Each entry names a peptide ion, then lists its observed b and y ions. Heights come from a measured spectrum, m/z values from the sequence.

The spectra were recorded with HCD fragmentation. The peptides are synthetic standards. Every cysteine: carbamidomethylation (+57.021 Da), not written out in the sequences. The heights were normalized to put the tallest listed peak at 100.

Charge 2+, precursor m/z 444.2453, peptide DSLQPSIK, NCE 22
147.113,6 y1
203.066,21 b2
260.197,2 y2
316.150,8 b3
343.216,19 y6^2
347.229,2 y3
386.732,4 y7^2
444.282,100 y4
572.340,41 y5
685.424,40 y6
741.378,1 b7
772.456,1 y7

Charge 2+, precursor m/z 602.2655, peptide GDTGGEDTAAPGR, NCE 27
173.056,4 b2
175.119,2 y1
232.140,4 y2
274.103,9 b3
329.193,100 y3
331.125,5 b4
388.146,6 b5
400.230,36 y4
465.717,3 y10^2
471.267,28 y5
516.241,24 y11^2
517.189,10 b6
572.315,24 y6
632.216,5 b7
687.342,41 y7
733.263,4 b8
804.301,6 b9
816.385,13 y8
873.406,24 y9
875.338,12 b10
930.428,26 y10
1031.475,3 y11

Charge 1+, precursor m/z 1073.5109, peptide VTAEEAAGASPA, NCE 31
187.108,100 y2
272.160,22 b3
274.140,40 y3
530.246,32 b5
601.283,80 b6
672.320,60 b7
729.341,81 b8
800.378,70 b9
887.411,33 b10

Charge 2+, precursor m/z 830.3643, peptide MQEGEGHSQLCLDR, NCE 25
175.119,48 y1
260.106,46 b2
290.146,14 y2
389.149,29 b3
403.230,7 y3
446.170,5 b4
563.261,43 y4
575.213,23 b5
632.234,5 b6
636.294,71 y11^2
676.345,31 y5
700.815,100 y12^2
764.844,31 y13^2
769.293,58 b7
804.403,24 y6
856.325,18 b8
891.435,95 y7
984.384,16 b9
1028.494,41 y8
1085.516,78 y9
1097.468,33 b10
1214.558,15 y10
1257.499,6 b11
1271.580,45 y11
1370.583,7 b12
1400.622,45 y12
1485.610,24 b13